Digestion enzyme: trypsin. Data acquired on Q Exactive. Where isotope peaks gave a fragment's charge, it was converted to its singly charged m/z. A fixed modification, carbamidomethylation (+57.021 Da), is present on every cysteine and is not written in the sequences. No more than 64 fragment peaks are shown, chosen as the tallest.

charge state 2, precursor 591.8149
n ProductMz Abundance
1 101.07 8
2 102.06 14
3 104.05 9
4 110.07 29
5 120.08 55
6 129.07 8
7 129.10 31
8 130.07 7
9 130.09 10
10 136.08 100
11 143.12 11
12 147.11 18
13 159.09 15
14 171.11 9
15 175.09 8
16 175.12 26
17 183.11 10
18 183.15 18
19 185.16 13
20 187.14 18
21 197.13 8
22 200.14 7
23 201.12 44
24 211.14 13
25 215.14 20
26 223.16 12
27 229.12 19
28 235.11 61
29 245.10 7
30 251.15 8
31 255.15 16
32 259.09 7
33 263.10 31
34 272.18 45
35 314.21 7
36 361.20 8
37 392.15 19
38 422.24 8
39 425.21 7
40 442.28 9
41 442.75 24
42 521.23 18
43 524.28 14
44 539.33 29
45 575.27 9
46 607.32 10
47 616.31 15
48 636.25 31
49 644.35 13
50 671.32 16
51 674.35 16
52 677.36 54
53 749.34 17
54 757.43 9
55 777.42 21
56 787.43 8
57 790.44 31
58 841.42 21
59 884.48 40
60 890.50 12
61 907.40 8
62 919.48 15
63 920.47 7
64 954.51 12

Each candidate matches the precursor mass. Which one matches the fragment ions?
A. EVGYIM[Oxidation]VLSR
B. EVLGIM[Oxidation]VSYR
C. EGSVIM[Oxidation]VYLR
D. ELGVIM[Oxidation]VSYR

B

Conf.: 99%
Annotation: y1 = 175.12, y3 = 425.21, y4 = 524.28, y5 = 671.32, y7 = 841.42, y8 = 954.51, b2 = 229.12, y5-CH4SO = 607.32, y7-CH4SO = 777.42, a1 = 102.06, a2 = 201.12, a3 = 314.21, imm M = 104.05, imm Y = 136.08